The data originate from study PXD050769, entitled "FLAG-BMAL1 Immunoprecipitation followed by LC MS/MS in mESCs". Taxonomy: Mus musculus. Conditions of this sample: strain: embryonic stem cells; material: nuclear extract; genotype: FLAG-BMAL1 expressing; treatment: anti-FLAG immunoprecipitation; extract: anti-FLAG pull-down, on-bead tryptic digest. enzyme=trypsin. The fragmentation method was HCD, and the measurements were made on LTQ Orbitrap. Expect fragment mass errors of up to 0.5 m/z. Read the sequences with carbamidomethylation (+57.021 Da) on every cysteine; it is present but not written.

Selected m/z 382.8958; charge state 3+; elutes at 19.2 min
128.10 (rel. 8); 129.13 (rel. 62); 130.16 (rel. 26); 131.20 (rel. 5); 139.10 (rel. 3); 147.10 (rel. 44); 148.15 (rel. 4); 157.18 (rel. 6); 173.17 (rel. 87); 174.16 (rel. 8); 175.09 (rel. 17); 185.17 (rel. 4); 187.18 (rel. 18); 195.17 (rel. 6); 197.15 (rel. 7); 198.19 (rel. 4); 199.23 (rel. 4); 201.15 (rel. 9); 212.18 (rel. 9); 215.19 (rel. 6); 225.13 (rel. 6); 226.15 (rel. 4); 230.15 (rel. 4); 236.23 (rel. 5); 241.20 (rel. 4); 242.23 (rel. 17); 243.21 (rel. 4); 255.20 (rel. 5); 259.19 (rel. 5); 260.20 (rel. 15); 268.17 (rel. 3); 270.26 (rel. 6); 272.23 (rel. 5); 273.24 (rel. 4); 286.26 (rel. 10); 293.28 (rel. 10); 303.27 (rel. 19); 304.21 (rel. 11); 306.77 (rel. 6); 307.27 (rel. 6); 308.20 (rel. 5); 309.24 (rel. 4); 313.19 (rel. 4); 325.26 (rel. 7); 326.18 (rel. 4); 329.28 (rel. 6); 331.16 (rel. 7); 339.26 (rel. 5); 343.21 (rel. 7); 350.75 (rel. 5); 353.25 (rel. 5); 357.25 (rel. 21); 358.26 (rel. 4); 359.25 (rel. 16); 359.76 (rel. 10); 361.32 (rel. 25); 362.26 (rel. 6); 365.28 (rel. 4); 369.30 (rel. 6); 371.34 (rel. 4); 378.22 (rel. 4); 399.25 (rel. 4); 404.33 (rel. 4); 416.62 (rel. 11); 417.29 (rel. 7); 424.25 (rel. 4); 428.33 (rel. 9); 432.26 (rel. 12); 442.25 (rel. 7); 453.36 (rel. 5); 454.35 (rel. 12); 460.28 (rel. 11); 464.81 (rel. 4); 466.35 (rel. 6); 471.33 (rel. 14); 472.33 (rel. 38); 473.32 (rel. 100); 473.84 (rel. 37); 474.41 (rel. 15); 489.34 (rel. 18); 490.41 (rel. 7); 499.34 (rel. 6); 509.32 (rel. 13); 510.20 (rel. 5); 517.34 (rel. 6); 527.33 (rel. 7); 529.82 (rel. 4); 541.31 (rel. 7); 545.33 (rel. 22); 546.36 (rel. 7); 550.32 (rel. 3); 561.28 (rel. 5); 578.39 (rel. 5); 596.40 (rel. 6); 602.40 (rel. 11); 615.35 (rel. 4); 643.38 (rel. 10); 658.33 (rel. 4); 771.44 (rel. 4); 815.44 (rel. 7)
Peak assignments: 147.10 = y1 +K; 260.20 = y2 +I; 361.32 = y3 +T; 489.34 = y4 +Q; 602.40 = y5 +L; 242.23 = b2 +LK; 329.28 = b3 +S; 545.33 = b5 +SE; 658.33 = b6 +L; 129.13 = y1-H2O; 343.21 = y3-H2O; 471.33 = y4-H2O; 472.33 = y4-NH3; 357.25 = y6-H2O²⁺; 399.25 = b4-NH3; 362.26 = y3 M+1; 490.41 = y4 M+1; 546.36 = b5 M+1
Leading candidate: LKSSELQTIK (prob. 0.99)
Chemical formula: C50H91N13O17
Precursor error: -0.0 ppm
Share of listed intensity explained: 30%
Bond coverage: 7 of 9
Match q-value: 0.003
Protein match: RNA-binding protein Raly (Raly, Q64012)
Taxon: Mus musculus
Precursor neutral mass: 1145.666 Da
Residues the ladder does not order: L1-K2, S4-E5